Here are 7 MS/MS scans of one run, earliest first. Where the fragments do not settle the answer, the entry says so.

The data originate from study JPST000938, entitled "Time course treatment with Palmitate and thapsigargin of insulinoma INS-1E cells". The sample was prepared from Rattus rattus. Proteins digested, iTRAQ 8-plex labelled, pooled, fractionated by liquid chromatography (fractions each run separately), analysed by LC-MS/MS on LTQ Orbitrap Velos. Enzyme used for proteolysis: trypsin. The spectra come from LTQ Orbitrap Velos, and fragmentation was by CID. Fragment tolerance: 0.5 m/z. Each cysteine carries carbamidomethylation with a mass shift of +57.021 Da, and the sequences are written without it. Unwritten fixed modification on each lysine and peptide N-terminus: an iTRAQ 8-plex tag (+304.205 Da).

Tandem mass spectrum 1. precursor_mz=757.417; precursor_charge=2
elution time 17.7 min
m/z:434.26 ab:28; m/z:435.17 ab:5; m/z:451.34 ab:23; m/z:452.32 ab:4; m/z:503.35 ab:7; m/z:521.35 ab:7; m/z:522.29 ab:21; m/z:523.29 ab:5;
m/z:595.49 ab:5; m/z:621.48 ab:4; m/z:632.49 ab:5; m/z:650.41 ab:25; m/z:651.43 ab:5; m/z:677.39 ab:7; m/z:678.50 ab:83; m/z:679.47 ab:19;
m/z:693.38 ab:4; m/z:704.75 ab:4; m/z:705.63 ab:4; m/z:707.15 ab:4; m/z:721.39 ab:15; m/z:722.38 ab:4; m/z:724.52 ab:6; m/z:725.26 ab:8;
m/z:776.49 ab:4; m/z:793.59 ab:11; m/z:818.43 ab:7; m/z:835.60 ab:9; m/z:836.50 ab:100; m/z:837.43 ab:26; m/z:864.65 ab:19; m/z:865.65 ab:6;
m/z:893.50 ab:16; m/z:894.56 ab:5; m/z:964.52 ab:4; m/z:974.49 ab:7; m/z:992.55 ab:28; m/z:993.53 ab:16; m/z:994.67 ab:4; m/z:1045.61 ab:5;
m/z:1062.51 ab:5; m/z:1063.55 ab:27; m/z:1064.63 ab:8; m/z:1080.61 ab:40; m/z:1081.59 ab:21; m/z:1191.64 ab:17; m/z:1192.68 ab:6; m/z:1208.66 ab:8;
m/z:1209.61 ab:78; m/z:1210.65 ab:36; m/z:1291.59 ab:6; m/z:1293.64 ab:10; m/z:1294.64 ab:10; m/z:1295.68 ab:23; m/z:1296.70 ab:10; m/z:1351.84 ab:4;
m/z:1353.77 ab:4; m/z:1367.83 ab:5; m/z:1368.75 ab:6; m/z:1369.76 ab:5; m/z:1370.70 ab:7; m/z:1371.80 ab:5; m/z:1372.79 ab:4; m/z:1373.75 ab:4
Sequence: ESEAN(deam)GVAK
Estimated confidence: 99%
Not ruled out: none found
Neutral mass: 1512.819 Da
Peak labels: {"434.26": "b1", "435.17": "b1 M+1", "451.34": "y1", "452.32": "y1 M+1", "503.35": "b2-H2O", "521.35": "b2", "522.29": "y2", "523.29": "y2 M+1", "621.48": "y3", "632.49": "b3-H2O", "650.41": "b3", "651.43": "b3 M+1", "678.50": "y4", "679.47": "y4 M+1", "693.38": "a4", "721.39": "b4", "722.38": "b4 M+1", "776.49": "y5-NH3", "793.59": "y5", "818.43": "b5-H2O", "836.50": "b5", "837.43": "b5 M+1", "864.65": "y6", "865.65": "y6 M+1", "893.50": "b6", "894.56": "b6 M+1", "964.52": "a7", "974.49": "b7-H2O", "992.55": "b7", "1045.61": "b8-H2O", "1063.55": "b8", "1064.63": "b8 M+1", "1080.61": "y8", "1081.59": "y8 M+1"}

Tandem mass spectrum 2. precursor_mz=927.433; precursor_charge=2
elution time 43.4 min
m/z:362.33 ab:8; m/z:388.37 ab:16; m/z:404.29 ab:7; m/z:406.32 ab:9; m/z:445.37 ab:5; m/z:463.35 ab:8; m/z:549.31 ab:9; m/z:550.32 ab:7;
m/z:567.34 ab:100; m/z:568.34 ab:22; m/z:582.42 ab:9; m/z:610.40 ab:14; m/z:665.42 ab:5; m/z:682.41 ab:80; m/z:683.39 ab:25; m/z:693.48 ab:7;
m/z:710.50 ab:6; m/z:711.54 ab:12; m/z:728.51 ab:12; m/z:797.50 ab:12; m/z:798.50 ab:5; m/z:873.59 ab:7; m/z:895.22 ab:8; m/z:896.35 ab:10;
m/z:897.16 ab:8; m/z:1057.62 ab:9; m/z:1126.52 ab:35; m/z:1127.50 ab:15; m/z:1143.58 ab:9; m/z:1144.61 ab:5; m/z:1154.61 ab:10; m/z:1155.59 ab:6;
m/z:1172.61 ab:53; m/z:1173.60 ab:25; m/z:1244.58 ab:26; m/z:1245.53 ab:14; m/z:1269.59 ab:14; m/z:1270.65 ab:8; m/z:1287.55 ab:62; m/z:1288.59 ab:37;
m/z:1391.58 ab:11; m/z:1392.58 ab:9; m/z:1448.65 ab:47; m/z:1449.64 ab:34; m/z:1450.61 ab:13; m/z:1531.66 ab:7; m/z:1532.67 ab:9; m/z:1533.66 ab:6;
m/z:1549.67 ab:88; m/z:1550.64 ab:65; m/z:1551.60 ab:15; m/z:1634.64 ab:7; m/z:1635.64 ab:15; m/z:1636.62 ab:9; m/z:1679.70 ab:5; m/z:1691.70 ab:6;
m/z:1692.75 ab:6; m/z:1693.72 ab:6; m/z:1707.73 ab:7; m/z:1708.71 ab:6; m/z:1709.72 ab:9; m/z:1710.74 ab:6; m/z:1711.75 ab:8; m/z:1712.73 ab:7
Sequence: TGFTW(diox)QDDYTQR
Estimated confidence: 80%
Not ruled out: none found
Neutral mass: 1852.851 Da
Peak labels: {"404.29": "y3", "406.32": "b1", "445.37": "b2-H2O", "463.35": "b2", "549.31": "y4-H2O", "567.34": "y4", "568.34": "y4 M+1", "582.42": "a3", "610.40": "b3", "665.42": "y5-NH3", "682.41": "y5", "693.48": "b4-H2O", "711.54": "b4", "797.50": "y6", "798.50": "y6 M+1", "1057.62": "b6", "1126.52": "y8-NH3", "1127.50": "y8-NH3 M+1", "1143.58": "y8", "1154.61": "b7-H2O", "1172.61": "b7", "1173.60": "b7 M+1", "1244.58": "y9", "1245.53": "y9 M+1", "1269.59": "b8-H2O", "1287.55": "b8", "1288.59": "b8 M+1", "1391.58": "y10", "1392.58": "y10 M+1", "1448.65": "y11", "1449.64": "y11 M+1", "1679.70": "b11"}

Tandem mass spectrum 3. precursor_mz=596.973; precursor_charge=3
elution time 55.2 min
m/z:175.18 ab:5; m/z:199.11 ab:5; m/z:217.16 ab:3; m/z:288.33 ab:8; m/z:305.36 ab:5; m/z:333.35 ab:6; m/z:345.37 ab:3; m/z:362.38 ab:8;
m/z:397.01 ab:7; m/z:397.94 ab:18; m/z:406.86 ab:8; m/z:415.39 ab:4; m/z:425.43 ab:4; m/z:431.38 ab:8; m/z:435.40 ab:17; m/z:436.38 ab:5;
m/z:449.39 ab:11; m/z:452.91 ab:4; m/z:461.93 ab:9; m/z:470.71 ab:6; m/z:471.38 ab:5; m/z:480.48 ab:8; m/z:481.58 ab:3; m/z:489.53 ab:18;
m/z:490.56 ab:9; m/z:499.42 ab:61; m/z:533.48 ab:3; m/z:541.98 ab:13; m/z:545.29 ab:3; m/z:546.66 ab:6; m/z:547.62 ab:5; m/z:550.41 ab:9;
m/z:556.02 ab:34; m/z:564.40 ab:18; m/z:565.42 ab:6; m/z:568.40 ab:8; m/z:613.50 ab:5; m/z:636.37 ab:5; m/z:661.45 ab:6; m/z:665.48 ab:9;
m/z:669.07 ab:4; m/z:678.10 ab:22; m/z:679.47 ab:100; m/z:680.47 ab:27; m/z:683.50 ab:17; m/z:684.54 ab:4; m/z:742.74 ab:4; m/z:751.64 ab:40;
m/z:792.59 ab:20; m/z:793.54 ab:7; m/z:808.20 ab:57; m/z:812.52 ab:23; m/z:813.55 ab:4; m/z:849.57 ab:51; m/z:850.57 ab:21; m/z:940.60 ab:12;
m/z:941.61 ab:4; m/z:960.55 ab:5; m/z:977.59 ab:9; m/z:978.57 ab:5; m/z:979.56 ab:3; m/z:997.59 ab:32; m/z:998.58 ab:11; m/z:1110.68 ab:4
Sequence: GSFSEQGIN(deam)EFLR
Estimated confidence: 99%
Not ruled out: none found
Neutral mass: 1787.897 Da
Peak labels: {"175.18": "y1", "288.33": "y2", "362.38": "b1", "397.01": "y6++", "425.43": "y7++", "431.38": "b2-H2O", "435.40": "y3", "436.38": "y3 M+1", "449.39": "b2", "461.93": "b6-H2O++", "480.48": "y8-H2O++", "489.53": "y8++", "499.42": "b7++", "556.02": "b8++", "564.40": "y4", "565.42": "y4 M+1", "568.40": "a3", "613.50": "b9++", "661.45": "y5-H2O", "665.48": "b4-H2O", "669.07": "b10-H2O++", "678.10": "b10++", "679.47": "y5", "680.47": "y5 M+1", "683.50": "b4", "684.54": "b4 M+1", "751.64": "b11++", "792.59": "y6", "793.54": "y6 M+1", "808.20": "b12++", "812.52": "b5", "813.55": "b5 M+1", "849.57": "y7", "850.57": "y7 M+1", "940.60": "b6", "941.61": "b6 M+1", "960.55": "y8-NH3", "977.59": "y8", "978.57": "y8 M+1", "997.59": "b7", "998.58": "b7 M+1", "1110.68": "b8"}

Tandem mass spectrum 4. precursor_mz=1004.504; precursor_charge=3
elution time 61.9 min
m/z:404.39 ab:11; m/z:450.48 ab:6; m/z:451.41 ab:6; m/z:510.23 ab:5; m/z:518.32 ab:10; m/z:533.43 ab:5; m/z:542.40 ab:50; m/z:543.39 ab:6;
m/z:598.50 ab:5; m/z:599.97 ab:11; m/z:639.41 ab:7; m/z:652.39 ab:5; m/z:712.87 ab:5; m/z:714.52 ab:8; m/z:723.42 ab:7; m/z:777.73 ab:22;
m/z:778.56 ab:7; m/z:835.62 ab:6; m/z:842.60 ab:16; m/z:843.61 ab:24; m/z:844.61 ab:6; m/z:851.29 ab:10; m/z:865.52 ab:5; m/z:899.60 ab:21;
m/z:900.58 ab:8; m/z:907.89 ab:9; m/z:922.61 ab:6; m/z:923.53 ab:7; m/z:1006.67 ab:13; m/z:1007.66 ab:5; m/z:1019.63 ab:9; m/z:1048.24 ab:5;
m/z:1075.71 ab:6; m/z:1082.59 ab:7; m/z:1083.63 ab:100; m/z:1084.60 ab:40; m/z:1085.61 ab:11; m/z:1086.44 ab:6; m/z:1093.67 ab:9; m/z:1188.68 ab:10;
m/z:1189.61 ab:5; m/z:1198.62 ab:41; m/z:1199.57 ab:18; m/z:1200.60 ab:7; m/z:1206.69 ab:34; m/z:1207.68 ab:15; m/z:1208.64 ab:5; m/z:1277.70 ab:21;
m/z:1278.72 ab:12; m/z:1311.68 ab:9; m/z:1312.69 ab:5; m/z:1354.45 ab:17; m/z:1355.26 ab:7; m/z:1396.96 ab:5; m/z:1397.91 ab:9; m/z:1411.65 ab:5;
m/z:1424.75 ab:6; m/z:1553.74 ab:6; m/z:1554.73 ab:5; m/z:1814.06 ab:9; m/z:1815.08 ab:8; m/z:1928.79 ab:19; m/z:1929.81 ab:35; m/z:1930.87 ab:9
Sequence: VNPVEYSIAM(ox)EFLDPSGPMM(diox)K
Estimated confidence: 75%
Not ruled out: VNPVEYSIAM(ox)EFLDPSGPM(diox)MK [15%]
The doubt is over which residue is modified.
Source protein: Sphingomyelin phosphodiesterase 4 (Smpd4, A0A8I6B4V4)
Protein positions: 105-125
Neutral mass: 3010.490 Da
Peak labels, assuming the first: {"404.39": "b1", "450.48": "y5++", "451.41": "y1", "518.32": "b2", "542.40": "y7++", "598.50": "b3-NH3", "599.97": "y8++", "639.41": "b9++", "712.87": "b10++", "714.52": "b4", "777.73": "b11++", "842.60": "y4", "843.61": "b5", "844.61": "b5 M+1", "851.29": "b12++", "899.60": "y5", "900.58": "y5 M+1", "907.89": "b13++", "1006.67": "b6", "1007.66": "b6 M+1", "1048.24": "b16-H2O++", "1075.71": "b7-H2O", "1083.63": "y7", "1084.60": "y7 M+1", "1093.67": "b7", "1188.68": "b8-H2O", "1189.61": "b8-H2O M+1", "1198.62": "y8", "1199.57": "y8 M+1", "1206.69": "b8", "1207.68": "b8 M+1", "1277.70": "b9", "1278.72": "b9 M+1", "1311.68": "y9", "1312.69": "y9 M+1", "1424.75": "b10", "1553.74": "b11", "1554.73": "b11 M+1", "1814.06": "b13", "1815.08": "b13 M+1"}

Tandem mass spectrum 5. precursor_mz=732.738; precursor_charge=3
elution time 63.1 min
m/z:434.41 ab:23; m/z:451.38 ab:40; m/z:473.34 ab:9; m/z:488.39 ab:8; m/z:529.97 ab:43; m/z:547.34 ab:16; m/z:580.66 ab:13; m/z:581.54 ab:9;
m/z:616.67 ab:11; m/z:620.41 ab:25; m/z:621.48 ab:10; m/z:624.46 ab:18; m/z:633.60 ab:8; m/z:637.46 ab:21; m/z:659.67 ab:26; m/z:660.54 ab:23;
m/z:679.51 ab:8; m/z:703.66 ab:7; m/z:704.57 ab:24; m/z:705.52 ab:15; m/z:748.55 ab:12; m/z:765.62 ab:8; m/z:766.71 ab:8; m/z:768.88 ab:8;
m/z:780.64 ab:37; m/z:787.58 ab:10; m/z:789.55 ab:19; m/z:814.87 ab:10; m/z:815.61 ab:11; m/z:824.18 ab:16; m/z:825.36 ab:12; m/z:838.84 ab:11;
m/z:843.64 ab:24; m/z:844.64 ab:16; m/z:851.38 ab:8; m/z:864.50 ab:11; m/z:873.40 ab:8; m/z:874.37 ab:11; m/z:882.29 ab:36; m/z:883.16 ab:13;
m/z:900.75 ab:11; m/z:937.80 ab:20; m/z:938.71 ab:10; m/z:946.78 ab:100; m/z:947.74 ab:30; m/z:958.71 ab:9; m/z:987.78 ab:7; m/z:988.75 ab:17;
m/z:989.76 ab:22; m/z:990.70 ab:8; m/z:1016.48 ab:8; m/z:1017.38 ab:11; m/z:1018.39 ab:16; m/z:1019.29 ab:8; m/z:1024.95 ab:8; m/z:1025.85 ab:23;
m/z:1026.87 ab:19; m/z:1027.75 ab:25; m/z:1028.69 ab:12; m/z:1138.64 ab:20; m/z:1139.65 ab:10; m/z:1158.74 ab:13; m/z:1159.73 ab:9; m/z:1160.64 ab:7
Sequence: no confident match
Neutral mass: 2195.192 Da

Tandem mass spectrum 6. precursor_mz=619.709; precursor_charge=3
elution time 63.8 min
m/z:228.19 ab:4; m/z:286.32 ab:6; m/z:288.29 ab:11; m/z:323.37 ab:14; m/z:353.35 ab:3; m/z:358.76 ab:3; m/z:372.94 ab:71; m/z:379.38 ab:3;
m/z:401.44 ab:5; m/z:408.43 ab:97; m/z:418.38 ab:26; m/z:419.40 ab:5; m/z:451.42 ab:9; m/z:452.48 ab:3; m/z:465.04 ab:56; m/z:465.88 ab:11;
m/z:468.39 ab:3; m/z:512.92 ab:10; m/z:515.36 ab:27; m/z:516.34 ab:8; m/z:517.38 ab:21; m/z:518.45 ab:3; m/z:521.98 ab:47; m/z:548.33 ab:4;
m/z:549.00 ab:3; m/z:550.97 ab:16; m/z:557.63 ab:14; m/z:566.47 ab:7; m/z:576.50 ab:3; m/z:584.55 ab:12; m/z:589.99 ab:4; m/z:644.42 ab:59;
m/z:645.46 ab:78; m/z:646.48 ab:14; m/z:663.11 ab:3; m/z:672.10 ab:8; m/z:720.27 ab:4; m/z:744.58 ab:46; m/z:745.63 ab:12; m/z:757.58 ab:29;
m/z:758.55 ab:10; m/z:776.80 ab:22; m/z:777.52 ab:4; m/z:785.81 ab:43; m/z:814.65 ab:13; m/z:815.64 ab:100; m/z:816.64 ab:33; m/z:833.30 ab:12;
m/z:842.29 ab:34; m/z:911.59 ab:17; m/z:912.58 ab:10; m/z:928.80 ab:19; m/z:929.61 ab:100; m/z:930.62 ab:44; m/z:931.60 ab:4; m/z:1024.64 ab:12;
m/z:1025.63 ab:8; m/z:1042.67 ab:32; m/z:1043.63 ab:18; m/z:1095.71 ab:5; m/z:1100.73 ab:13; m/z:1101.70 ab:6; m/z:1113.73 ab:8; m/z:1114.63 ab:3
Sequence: IVQVALN(deam)GLENILR
Estimated confidence: 99%
Not ruled out: none found
Neutral mass: 1856.105 Da
Peak labels: {"288.29": "y2", "372.94": "b4++", "379.38": "y6++", "401.44": "y3", "418.38": "b1", "419.40": "b1 M+1", "465.04": "b6++ or y8++", "512.92": "y9-H2O++", "515.36": "y4", "516.34": "y4 M+1", "517.38": "b2", "518.45": "b2 M+1", "521.98": "y9++", "550.97": "b8++", "557.63": "y10++", "644.42": "y5", "645.46": "b3", "646.48": "b3 M+1", "663.11": "b10-H2O++", "672.10": "b10++", "744.58": "b4", "745.63": "b4 M+1", "757.58": "y6", "758.55": "y6 M+1", "776.80": "b12-H2O++", "785.81": "b12++", "814.65": "y7", "815.64": "b5", "816.64": "b5 M+1", "833.30": "b13-H2O++", "842.29": "b13++", "911.59": "y8-H2O or b6-NH3", "928.80": "b6", "929.61": "y8", "930.62": "y8 M+1", "1024.64": "y9-H2O", "1042.67": "y9", "1095.71": "y10-H2O", "1100.73": "b8", "1101.70": "b8 M+1", "1113.73": "y10", "1114.63": "y10 M+1"}

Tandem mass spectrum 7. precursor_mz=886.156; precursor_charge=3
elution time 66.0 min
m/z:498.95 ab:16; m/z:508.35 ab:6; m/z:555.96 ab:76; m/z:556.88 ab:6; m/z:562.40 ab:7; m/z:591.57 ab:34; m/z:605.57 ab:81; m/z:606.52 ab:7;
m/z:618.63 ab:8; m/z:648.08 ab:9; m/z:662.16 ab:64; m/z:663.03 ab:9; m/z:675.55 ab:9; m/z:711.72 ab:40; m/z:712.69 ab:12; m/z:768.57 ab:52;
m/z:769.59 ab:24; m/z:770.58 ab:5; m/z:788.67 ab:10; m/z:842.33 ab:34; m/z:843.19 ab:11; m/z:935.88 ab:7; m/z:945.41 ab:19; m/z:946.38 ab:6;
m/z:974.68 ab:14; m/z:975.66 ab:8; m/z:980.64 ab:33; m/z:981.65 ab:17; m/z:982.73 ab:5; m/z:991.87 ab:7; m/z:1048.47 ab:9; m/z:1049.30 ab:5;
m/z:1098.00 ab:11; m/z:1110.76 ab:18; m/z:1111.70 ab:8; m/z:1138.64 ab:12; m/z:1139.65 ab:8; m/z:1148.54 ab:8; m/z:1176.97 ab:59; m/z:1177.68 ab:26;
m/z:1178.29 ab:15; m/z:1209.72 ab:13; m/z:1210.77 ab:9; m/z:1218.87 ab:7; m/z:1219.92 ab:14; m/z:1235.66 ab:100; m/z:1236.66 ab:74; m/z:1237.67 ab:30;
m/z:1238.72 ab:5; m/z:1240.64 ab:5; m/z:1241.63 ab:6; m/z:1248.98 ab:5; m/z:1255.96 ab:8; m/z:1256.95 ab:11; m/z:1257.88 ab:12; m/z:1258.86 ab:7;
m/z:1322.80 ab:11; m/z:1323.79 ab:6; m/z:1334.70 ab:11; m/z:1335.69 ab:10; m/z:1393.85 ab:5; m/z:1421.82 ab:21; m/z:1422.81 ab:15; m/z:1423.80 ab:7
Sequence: not identified
Neutral mass: 2655.446 Da